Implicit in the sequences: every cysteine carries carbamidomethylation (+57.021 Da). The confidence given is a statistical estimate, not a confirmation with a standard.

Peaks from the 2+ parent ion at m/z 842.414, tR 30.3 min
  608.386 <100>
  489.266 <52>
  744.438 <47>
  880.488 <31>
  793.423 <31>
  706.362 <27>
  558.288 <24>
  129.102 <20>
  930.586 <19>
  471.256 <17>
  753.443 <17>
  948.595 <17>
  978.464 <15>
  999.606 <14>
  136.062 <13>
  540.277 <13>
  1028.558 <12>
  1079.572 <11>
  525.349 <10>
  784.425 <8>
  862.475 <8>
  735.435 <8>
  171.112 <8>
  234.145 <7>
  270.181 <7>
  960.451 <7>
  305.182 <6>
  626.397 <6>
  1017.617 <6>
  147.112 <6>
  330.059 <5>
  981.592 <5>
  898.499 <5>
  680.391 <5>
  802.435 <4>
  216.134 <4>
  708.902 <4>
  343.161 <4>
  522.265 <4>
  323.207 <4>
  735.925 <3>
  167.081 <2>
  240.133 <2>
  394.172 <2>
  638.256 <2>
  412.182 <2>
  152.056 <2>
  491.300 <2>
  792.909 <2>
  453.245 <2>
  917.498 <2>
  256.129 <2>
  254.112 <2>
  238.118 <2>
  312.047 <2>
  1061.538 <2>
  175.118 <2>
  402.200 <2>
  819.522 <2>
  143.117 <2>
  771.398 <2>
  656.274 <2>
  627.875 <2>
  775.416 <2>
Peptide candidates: {"VAVVRT[Phospho]PPKS[Phospho]PSASK": "medium, 70%", "VAVVRT[Phospho]PPKSPS[Phospho]ASK": "very low, 25%"}
Protein match: Microtubule-associated protein tau (Mapt, P10637)
Species: Mus musculus
Measured neutral mass: 1682.813 Da
Assignments under the best match: 129.102 y1-H2O; 143.117 a2; 147.112 y1; 171.112 b2; 216.134 y2-H2O; 234.145 y2; 238.118 PSA-H2O internal; 256.129 PSA internal; 270.181 b3; 305.182 y3; 323.207 PPK internal; 343.161 PSAS internal; 471.256 y5-H2O; 489.266 y5; 525.349 b5; 558.288 y6-H3PO4; 608.386 b6-H3PO4; 638.256 y6-H2O; 706.362 b6; 793.423 parent-H3PO4++; 880.488 y9-H3PO4; 930.586 b9-H3PO4; 960.451 y9-H2O; 978.464 y9; 1028.558 b9

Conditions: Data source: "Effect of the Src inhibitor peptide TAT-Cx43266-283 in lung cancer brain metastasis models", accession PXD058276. Material from Mus musculus was analysed. Sample details: extract: phosphopeptides (titanium dioxide enrichment). Digestion: trypsin. The data come from Q Exactive.